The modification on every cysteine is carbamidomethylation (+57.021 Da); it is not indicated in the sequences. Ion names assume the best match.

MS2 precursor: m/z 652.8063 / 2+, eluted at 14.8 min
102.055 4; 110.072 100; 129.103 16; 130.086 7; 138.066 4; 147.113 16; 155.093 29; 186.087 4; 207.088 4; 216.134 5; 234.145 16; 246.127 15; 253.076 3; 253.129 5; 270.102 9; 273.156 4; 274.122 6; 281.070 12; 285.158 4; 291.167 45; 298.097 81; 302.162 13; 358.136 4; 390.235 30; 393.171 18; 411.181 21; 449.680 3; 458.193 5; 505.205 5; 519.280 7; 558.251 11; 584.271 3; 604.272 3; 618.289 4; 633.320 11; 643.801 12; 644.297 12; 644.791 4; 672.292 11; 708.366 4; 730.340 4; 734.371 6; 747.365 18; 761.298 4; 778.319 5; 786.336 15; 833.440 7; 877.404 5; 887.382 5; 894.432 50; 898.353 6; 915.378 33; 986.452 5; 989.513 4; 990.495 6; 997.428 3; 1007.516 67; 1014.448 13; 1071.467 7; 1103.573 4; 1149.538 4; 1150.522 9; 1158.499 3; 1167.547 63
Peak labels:
- 147.113: y1
- 234.145: y2
- 291.167: y3
- 390.235: y4
- 519.280: y5
- 633.320: y6
- 747.365: y7
- 894.432: y8
- 1007.516: y9
- 1167.547: y10
- 584.271: y10^2
- 298.097: b2
- 411.181: b3
- 558.251: b4
- 672.292: b5
- 786.336: b6
- 915.378: b7
- 458.193: b7^2
- 1014.448: b8
- 1071.467: b9
- 1158.499: b10
- 129.103: y1-H2O
- 130.086: y1-NH3
- 216.134: y2-H2O
- 273.156: y3-H2O
- 730.340: y7-NH3
- 877.404: y8-NH3
- 989.513: y9-H2O
- 990.495: y9-NH3
- 1149.538: y10-H2O
- 1150.522: y10-NH3
- 393.171: b3-H2O
- 898.353: b7-NH3
- 449.680: b7-NH3^2
- 997.428: b8-NH3
- 270.102: a2
- 887.382: a7
- 986.452: a8
- 643.801: parent-H2O^2
- 644.297: parent-NH3^2
- 246.127: internal-CI-CO
- 274.122: internal-CI
- 358.136: internal-NNE
- 505.205: internal-FNNE
- 102.055: immonium E
- 110.072: immonium H
Putative peptide: HCIFNNEVGSK (very strong)
Modified residues: only the fixed ones | Calculated mass: 1303.5979 Da | Mass error: +0.1 ppm | Matched intensity: 87% | Species: Vibrio cholerae | Measured neutral mass: 1303.598 Da | Order not fixed by the main ion series: none

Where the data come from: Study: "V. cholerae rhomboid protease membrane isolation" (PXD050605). The sample comes from Vibrio cholerae O1 biovar El Tor str. N16961. Digested with trypsin. Which instrument? Orbitrap Fusion Lumos.